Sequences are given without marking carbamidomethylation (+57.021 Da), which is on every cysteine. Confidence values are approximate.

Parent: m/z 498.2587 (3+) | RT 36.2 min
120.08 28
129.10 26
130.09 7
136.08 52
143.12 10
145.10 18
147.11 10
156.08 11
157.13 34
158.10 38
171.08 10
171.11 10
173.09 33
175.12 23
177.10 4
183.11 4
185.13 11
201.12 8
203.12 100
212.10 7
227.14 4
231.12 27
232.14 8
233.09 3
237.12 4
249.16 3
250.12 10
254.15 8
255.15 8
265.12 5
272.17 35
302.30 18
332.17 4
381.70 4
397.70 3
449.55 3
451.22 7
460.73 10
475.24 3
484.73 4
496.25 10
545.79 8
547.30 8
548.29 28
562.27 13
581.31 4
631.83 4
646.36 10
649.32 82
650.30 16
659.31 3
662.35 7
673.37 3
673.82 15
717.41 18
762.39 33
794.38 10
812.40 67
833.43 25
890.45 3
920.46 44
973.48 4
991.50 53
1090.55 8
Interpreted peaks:
  136.08 Y immonium
  143.12 internal AV-CO
  145.10 internal TA-CO
  156.08 y1
  157.13 internal AL-CO
  171.11 internal AV
  173.09 internal TA
  183.11 internal VT-H2O
  185.13 internal AL
  201.12 internal VT
  203.12 a2
  231.12 b2
  332.17 b3
  381.70 y6²⁺
  460.73 y8²⁺
  475.24 y3
  496.25 y9²⁺
  545.79 y10²⁺
  562.27 y4
  581.31 y11²⁺
  631.83 y12²⁺
  762.39 y6
  833.43 y7
  920.46 y8
  973.48 y9-H2O
  991.50 y9
  1090.55 y10
Shortlist:
- MVTAVASALSSRYH 0.99
Chemical formula: C64H105N19O20S | Calculated monoisotopic mass: 1491.7504 Da | Precursor error: +2.6 ppm | Matched intensity: 50% | Cleavages seen: 10 of 13 | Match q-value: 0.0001 | Taxon: Homo sapiens

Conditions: The sample was taken from Homo sapiens. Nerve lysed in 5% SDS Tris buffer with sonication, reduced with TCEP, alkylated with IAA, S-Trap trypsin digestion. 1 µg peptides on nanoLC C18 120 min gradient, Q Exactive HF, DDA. Recorded for this sample: material: sural nerve. Proteolysis: trypsin. Peptides were fragmented with HCD and the spectra were recorded on Q Exactive HF.